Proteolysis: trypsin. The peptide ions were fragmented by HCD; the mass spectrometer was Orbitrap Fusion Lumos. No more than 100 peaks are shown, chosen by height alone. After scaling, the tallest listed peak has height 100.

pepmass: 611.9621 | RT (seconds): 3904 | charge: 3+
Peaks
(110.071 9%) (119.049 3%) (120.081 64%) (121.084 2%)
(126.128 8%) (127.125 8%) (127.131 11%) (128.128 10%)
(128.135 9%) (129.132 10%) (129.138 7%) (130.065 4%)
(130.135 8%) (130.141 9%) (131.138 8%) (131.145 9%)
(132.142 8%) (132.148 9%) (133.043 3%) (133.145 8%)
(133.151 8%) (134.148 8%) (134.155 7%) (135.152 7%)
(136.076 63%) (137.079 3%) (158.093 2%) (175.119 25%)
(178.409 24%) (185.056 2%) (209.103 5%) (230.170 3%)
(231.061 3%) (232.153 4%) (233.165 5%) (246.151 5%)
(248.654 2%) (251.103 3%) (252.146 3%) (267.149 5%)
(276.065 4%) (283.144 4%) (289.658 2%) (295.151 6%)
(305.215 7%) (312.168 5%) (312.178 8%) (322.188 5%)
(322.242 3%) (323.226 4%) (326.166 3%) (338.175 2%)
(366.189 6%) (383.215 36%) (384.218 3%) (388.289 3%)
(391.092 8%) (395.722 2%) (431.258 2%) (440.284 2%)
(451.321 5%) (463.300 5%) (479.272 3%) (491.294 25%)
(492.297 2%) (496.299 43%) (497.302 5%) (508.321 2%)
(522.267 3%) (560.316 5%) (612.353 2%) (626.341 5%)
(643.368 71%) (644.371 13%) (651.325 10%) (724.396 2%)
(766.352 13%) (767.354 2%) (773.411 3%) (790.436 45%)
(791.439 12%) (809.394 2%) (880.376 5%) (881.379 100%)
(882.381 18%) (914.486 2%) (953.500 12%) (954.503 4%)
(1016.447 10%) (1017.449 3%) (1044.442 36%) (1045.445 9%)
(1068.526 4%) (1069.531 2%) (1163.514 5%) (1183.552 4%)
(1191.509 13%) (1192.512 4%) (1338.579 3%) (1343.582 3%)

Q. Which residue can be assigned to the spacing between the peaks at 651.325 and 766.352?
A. Observed 115.027, residue mass 115.027, matched to aspartate (D).

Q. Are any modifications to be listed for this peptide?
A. Yes. Mods: a TMTpro tag on the N-terminus and carbamidomethylation on C2.

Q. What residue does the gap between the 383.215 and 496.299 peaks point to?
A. The interval measures 113.084 and matches leucine or isoleucine (L/I), residue mass 113.084.

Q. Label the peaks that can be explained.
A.
175.119 → y1
312.178 → y2
383.215 → y3
496.299 → y4
248.654 → y4^2
643.368 → y5
322.188 → y5^2
790.436 → y6
395.722 → y6^2
953.500 → y7
1068.526 → y8
1183.552 → y9
1343.582 → y10
491.294 → b1
651.325 → b2
766.352 → b3
881.379 → b4
1044.442 → b5
1191.509 → b6
1338.579 → b7
158.093 → y1-NH3
295.151 → y2-NH3
366.189 → y3-NH3
479.272 → y4-NH3
626.341 → y5-NH3
773.411 → y6-NH3
463.300 → a1
1016.447 → a5
1163.514 → a6
209.103 → int. AH
231.061 → int. DD
276.065 → int. C[+57.0215]D
391.092 → int. C[+57.0215]DD
110.071 → immonium H
120.081 → immonium F
133.043 → immonium C(cam)
136.076 → immonium Y
305.215 → tag ion
126.128 → reporter
127.125 → reporter
127.131 → reporter
128.128 → reporter
128.135 → reporter
129.132 → reporter
129.138 → reporter
130.135 → reporter
130.141 → reporter
131.138 → reporter
131.145 → reporter
132.142 → reporter
132.148 → reporter
133.145 → reporter
133.151 → reporter
134.148 → reporter
134.155 → reporter
135.152 → reporter
121.084 → immonium F 13C
137.079 → immonium Y 13C
384.218 → y3 13C
492.297 → b1 13C
497.302 → y4 13C
644.371 → y5 13C
767.354 → b3 13C
791.439 → y6 13C
882.381 → b4 13C
954.503 → y7 13C
1017.449 → a5 13C
1045.445 → b5 13C
1069.531 → y8 13C
1192.512 → b6 13C

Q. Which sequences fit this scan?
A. [+304.2071]-WC[+57.0215]DDYFFIAHR
Confidence: 99%

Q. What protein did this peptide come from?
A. Oxygen-dependent coproporphyrinogen-III oxidase, mitochondrial (CPOX, P36551), residues 318 to 328.

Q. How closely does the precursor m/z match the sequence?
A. With a calculated m/z of 611.9616, the error comes to +0.8 ppm.

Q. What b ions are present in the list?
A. b1, b2, b3, b4, b5, b6 and b7.